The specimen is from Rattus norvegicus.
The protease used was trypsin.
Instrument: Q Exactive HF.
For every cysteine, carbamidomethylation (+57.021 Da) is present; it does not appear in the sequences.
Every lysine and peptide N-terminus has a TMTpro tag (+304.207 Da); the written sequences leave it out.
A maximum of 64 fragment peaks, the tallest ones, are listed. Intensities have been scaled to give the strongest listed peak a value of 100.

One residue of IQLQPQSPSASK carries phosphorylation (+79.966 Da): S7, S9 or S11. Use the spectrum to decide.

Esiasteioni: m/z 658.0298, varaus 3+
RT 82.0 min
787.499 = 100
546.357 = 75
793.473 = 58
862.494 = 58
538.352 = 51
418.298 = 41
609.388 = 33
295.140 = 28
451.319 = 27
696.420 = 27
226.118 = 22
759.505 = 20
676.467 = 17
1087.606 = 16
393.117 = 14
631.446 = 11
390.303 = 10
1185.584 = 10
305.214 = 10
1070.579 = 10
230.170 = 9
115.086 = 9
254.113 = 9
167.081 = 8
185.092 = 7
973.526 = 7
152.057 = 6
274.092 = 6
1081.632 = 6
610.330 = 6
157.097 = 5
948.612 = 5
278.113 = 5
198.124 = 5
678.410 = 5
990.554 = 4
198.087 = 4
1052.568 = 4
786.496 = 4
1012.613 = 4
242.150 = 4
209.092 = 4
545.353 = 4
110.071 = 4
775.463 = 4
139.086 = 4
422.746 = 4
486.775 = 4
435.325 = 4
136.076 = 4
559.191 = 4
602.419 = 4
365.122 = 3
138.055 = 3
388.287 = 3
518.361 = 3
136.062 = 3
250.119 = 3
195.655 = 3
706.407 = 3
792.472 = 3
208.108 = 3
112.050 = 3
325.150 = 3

There is a fit between y4 at 696.420 and y5 at 793.473 and S7, and none between y4 at 696.420 and y5 at 793.473 and S9. The site that agrees with y2 at 538.352, y3 at 609.388 and y5 at 793.473 is S7 and not S11. With the modification at S7, the peptide reads IQLQPQS[+79.9663]PSASK.

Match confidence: 99%
Matched peaks: 157.097 -> int. PS-28, 167.081 -> int. PS-18, 185.092 -> int. PS, 198.124 -> int. QP-28, 226.118 -> int. QP, 242.150 -> int. QL, 305.214 -> cleaved tag, 390.303 -> a1, 393.117 -> int. PQS[+79.9663], 418.298 -> b1, 451.319 -> y1, 518.361 -> a2, 538.352 -> y2, 546.357 -> b2, 609.388 -> y3, 631.446 -> a3, 678.410 -> y4-18, 696.420 -> y4, 759.505 -> a4, 775.463 -> y5-18, 787.499 -> b4, 793.473 -> y5, 862.494 -> y6-98, 990.554 -> y7-98, 1012.613 -> b6, 1081.632 -> b7-98, 1087.606 -> y8-98, 1185.584 -> y8